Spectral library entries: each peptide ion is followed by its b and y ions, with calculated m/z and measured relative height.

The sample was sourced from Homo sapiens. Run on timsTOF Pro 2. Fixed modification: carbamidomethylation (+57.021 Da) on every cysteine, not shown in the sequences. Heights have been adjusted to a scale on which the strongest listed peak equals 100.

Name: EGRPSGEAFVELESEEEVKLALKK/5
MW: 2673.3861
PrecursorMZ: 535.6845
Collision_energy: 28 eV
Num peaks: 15
392.683 67 b8^2
459.329 100 y4
466.217 43 b9^2
515.751 57 b10^2
529.334 76 y9^2
637.372 46 y11^2
700.508 40 y6
701.893 92 y12^2
713.321 46 b7
758.435 11 y13^2
784.358 75 b8
799.576 47 y7
822.956 58 y14^2
931.427 30 b9
1030.495 18 b10

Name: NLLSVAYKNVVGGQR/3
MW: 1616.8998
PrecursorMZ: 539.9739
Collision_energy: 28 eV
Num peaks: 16
303.178 41 y2
341.218 18 b3
510.783 71 y9^2
527.319 33 b5
546.301 49 y10^2
595.836 59 y11^2
598.356 44 b6
615.357 86 y6
639.352 52 y12^2
695.894 92 y13^2
761.419 18 b7
857.495 100 y8
1003.557 10 b9
1020.559 35 y9
1091.596 40 y10
1102.625 27 b10

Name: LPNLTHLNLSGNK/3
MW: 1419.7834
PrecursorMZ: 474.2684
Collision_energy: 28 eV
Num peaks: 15
325.187 56 b3
338.692 91 b6^2
405.209 82 y4
441.743 54 y8^2
492.267 17 y9^2
518.293 61 y5
548.809 74 y10^2
605.831 76 y11^2
632.336 43 y6
654.357 82 y12^2
676.378 49 b6
745.420 100 y7
882.479 34 y8
983.527 32 y9
1210.654 39 y11

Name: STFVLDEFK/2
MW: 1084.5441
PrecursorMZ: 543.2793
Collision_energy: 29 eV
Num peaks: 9
294.181 37 y2
336.155 45 b3
435.224 46 b4
538.251 29 y4
548.308 24 b5
651.335 100 y5
663.335 12 b6
750.403 43 y6
897.472 83 y7